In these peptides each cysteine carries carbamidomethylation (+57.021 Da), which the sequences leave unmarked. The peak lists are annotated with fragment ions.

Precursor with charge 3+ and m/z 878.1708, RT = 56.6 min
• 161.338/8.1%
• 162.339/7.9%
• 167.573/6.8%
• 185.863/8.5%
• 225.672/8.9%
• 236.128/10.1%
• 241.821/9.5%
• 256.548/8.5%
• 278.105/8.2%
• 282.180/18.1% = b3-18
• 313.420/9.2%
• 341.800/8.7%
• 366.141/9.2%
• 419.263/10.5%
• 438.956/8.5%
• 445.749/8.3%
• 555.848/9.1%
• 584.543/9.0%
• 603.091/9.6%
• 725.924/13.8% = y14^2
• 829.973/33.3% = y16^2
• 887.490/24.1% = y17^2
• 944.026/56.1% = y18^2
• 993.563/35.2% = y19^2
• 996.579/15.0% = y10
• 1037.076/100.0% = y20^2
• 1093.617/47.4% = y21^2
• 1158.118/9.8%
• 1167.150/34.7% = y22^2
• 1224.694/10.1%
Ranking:
  VSIFLSVLDAHVQRAPIGGEVVAVR - 90%
Modifications: none | Elemental formula: C119H198N34O33 | Precursor mass error: +1.7 ppm | Matched intensity: 68% | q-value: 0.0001 | Observed mass: 2631.491 Da

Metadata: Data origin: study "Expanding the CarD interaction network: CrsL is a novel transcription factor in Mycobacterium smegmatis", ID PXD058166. The sample under study is from Mycolicibacterium smegmatis. The sample: material: cells; genotype: ApeB-FLAG; treatment: anhydrotetracycline induction; dose: 10 ng/mL anhydrotetracycline; time: stationary phase (24 h); medium: Middlebrook 7H9 with 0.2% glycerol and 0.05% Tween 80; extract: anti-FLAG immunoprecipitation eluate. For digestion, trypsin was used. Peptides were fragmented with HCD and the spectra were recorded on Orbitrap Fusion Lumos.